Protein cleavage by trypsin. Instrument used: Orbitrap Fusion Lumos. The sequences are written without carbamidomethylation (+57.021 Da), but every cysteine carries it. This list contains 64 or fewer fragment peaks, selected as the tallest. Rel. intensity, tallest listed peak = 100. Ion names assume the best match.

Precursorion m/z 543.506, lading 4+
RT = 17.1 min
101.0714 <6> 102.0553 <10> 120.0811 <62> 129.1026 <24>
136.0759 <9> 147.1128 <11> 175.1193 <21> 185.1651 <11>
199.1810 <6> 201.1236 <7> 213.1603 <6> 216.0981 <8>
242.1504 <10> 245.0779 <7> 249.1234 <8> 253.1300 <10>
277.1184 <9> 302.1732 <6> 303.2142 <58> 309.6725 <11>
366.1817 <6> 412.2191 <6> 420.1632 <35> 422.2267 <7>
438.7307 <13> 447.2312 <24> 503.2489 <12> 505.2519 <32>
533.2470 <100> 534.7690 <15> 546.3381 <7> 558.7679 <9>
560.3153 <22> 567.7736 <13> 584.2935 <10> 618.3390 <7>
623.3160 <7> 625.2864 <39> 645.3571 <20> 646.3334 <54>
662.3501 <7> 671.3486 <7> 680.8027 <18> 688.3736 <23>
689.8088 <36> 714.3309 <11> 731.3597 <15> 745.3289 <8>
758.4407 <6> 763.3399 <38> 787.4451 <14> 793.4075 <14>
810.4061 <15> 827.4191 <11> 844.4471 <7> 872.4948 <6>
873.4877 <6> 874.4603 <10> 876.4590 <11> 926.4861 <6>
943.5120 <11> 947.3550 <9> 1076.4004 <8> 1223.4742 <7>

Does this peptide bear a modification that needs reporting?
Yes, as follows: cyclisation to pyroglutamate on the N-terminus.

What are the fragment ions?
533.2470 (b5), 120.0811 (F immonium), 303.2142 (y2), 646.3334 (b6), 625.2864 (y10^2+), 763.3399 (y12^2+), 689.8088 (y11^2+), 420.1632 (b4), 505.2519 (a5), 175.1193 (y1), 680.8027 (y11-H2O^2+), 793.4075 (b7), 567.7736 (y9^2+), 438.7307 (y7^2+), 503.2489 (y8^2+), 876.4590 (y7), 102.0553 (E immonium), 558.7679 (y9-H2O^2+), 277.1184 (int FE), 249.1234 (int FE-CO), 216.0981 (int SQ), 245.0779 (int ED), 546.3381 (y4), 618.3390 (a6), 101.0714 (Q immonium)

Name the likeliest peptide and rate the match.
(-17.03)-QGHNILFEDEESQDKDKR, almost certain

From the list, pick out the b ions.
b4, b5, b6 and b7.

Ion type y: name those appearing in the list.
y1, y2, y4, y7, y8, y9, y10, y11 and y12.